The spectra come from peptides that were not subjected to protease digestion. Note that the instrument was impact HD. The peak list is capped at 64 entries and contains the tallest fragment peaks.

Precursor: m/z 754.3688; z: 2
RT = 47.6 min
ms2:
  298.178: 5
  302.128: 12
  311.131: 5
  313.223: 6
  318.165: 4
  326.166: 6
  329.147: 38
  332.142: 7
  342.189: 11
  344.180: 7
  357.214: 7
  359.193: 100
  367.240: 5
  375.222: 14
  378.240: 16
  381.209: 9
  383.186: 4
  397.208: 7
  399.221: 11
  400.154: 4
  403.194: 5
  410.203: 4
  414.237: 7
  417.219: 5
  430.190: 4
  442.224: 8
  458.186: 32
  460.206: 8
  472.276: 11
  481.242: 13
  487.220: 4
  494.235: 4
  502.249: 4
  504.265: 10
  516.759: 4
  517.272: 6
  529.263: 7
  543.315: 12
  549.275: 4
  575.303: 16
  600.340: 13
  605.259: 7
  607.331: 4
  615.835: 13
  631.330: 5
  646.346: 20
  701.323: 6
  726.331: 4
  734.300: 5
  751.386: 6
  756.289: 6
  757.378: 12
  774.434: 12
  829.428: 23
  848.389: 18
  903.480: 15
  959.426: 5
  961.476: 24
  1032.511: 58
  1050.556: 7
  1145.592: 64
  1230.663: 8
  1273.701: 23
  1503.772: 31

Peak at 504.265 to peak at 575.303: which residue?
They sit 71.038 apart, and that matches alanine (A) (residue mass 71.037).

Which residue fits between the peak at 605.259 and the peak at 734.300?
The spacing of 129.041 matches glutamate (E), whose residue mass is 129.043.

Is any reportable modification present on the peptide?
Yes. Modification(s): acetylation on the N-terminus.

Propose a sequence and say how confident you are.
[Acetyl]-SQAEFEKAAEEVK
Match confidence: 0.99
Lower-ranked matches: none in contention

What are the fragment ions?
b3-H2O: 311.131
b3: 329.147
y3-H2O: 357.214
y3: 375.222
b4: 458.186
y4: 504.265
y9-NH3^2: 517.272
y5: 575.303
b5: 605.259
y6: 646.346
b6: 734.300
y7: 774.434
y8: 903.480
y9: 1050.556

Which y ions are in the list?
y3, y4, y5, y6, y7, y8 and y9.